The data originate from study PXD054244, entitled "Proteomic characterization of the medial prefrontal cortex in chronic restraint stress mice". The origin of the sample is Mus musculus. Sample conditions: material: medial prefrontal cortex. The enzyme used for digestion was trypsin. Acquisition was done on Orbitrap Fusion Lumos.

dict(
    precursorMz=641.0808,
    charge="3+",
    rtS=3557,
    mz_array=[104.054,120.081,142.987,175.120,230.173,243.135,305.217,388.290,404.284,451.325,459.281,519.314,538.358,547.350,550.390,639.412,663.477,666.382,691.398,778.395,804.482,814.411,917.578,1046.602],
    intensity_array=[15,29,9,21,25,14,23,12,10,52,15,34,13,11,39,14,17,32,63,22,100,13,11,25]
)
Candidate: [TMTpro]-ISGEIIELVLVK[TMTpro] [high]
Modifications: a TMTpro tag on the N-terminus and a TMTpro tag on K12 | Molecular formula: C77[13C]14H159N15[15N]4O24 | Calculated monoisotopic mass: 1920.2156 Da | Precursor error: +2.6 ppm | Matched intensity: 54% | Bond coverage: 6 of 11 | Protein: Intermembrane lipid transfer protein VPS13C (Vps13c, Q8BX70) | Species: Mus musculus | Precursor neutral mass: 1920.221 Da | Order not fixed by the main ion series: I1-E4, I6-E7, L8-V9
Identified fragments: 243.14 (internal-EI) | 305.22 (cleaved tag) | 451.33 (y1) | 550.39 (y2) | 663.48 (y3) | 691.40 (b4) | 804.48 (b5) | 1046.60 (b7)